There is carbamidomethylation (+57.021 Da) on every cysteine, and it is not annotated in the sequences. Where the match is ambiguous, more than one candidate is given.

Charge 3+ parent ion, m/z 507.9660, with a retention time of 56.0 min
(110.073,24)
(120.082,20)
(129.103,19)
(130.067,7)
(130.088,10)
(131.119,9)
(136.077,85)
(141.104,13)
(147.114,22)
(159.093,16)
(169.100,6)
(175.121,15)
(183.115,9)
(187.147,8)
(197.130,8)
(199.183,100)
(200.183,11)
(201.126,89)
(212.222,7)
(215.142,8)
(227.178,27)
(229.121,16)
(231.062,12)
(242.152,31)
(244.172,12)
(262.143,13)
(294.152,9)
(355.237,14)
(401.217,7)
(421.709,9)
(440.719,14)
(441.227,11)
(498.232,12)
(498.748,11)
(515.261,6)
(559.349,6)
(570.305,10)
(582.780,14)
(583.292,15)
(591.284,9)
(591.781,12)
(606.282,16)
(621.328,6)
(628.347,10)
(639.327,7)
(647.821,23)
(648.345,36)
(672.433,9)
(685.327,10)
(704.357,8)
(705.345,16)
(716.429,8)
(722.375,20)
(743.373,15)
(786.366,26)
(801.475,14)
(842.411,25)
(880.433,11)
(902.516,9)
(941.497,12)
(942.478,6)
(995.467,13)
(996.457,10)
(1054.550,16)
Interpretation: LILQLVHVSQEDK
Probability: 99%
Not ruled out: none close
Modifications: none; Molecular formula: C68H116N18O21; Calculated mass: 1520.8562 Da; Explained intensity: 29%; Source protein: Dynamin-1-like protein (DNM1L, O00429); Position in protein: 63-75; Precursor neutral mass: 1520.876 Da; Peptide ends: one end was not made by the enzyme; Stretches of unproven order: L3-Q4, L5-V6, S9-E11
Assignments: a2 199.18, b2 227.18, y7 842.41, H immonium 110.07, y1 147.11, y1-H2O 129.10, y5 606.28, y9 1054.55, y6 705.35, int. ILQ 355.24, y2 262.14, y1-NH3 130.09, y7++ 421.71

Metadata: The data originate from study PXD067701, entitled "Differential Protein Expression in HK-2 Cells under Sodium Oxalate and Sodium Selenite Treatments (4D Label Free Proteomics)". The sample originates from Homo sapiens. Sample details: strain: HK-2; material: cells. The peptides result from digestion with trypsin. Instrument = Q Exactive; fragmentation = HCD.